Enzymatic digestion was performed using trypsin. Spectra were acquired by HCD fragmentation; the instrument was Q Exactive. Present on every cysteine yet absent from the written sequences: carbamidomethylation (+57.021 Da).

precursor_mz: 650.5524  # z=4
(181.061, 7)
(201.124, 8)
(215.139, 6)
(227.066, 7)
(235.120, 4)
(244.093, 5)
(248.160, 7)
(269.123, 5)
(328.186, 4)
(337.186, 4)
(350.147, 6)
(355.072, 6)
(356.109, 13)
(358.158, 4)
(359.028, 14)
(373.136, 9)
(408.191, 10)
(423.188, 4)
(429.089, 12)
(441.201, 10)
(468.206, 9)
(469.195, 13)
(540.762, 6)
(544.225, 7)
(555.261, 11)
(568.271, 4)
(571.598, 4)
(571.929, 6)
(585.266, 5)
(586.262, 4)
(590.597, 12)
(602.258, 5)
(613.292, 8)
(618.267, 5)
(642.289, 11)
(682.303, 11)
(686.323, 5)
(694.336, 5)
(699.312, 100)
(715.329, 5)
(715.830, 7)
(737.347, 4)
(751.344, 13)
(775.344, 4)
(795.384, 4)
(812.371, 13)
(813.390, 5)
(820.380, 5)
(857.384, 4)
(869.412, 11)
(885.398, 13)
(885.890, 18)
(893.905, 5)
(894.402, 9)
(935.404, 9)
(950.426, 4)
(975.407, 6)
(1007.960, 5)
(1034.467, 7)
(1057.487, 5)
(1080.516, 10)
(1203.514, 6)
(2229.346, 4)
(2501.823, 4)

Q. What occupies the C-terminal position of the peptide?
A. Lysine (K)

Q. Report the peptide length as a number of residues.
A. Residues: 23.

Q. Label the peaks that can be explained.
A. b2-NH3 227.066 | internal-HP 235.120 | b2 244.093 | y2 248.160 | y4-H2O²⁺ 269.123 | internal-LVD 328.186 | internal-PHD 350.147 | b3-NH3 356.109 | internal-DEL 358.158 | b3 373.136 | y3 408.191 | b4-H2O 468.206 | b4-NH3 469.195 | y10²⁺ 540.762 | y4 555.261 | internal-PHDPNG 618.267 | y5 642.289 | b6-H2O 682.303 | y6 699.312 | y13²⁺ 715.329 | y13²⁺+i 715.830 | b13-H2O²⁺ 751.344 | y14-NH3²⁺ 775.344 | b7-H2O 795.384 | y15²⁺ 812.371 | b7 813.390 | b15-NH3²⁺ 857.384 | y8 869.412 | b16-H2O²⁺ 885.398 | b16-NH3²⁺ 885.890 | y16²⁺ 893.905 | b16²⁺ 894.402 | y18²⁺ 1007.960 | y19²⁺ 1057.487 | y10 1080.516

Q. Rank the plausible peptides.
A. QDELVDLYGHPHDPNGIGSFCTK [99%]